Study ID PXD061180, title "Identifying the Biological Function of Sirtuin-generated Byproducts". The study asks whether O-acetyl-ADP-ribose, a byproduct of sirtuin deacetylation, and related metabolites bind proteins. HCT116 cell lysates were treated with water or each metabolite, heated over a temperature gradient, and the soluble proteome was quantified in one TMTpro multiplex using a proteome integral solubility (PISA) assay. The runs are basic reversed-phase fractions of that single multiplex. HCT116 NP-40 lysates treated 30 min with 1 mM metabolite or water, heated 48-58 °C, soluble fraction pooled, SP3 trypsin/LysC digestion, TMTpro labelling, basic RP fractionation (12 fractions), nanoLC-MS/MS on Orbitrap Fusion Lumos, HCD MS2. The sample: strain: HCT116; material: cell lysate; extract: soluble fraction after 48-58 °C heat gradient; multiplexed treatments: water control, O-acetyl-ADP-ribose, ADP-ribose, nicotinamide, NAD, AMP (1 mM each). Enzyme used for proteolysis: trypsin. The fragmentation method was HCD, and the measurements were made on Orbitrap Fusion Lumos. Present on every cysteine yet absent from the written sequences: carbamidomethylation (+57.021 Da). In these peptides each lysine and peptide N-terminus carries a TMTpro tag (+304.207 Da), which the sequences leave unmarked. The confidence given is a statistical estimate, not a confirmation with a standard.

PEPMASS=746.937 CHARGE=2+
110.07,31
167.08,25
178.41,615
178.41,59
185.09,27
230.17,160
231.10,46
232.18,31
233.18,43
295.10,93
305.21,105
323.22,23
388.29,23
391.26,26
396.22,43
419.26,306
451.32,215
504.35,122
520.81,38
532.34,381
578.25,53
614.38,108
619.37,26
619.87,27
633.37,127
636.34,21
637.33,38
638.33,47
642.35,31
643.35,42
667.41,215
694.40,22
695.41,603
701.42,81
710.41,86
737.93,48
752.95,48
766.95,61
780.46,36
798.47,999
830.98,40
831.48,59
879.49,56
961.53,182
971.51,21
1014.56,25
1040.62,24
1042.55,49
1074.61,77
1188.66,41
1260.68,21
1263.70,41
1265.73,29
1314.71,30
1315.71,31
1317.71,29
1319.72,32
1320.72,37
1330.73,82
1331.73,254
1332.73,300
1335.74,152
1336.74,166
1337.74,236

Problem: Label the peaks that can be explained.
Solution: 451.32 [y_1], 614.38 [y_2], 701.42 [y_3], 798.47 [y_4], 961.53 [y_5], 1074.61 [y_6], 419.26 [b_1], 532.34 [b_2], 695.41 [b_3], 879.49 [b_5], 1042.55 [b_6], 780.46 [y_4-H2O], 391.26 [a_1], 504.35 [a_2], 667.41 [a_3], 1014.56 [a_6], 737.93 [precursor-H2O 2+], 167.08 [internal PS-H2O], 185.09 [internal PS], 305.21 [cleaved tag]

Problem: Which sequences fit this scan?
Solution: NLYPSYK
Confidence in the match: 0.99

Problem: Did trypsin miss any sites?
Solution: It has none.

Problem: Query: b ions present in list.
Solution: b1, b2, b3, b5 and b6.

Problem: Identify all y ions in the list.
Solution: y1, y2, y3, y4, y5 and y6.

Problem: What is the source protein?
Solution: Guanine deaminase (GDA, Q9Y2T3), residues 253 to 259.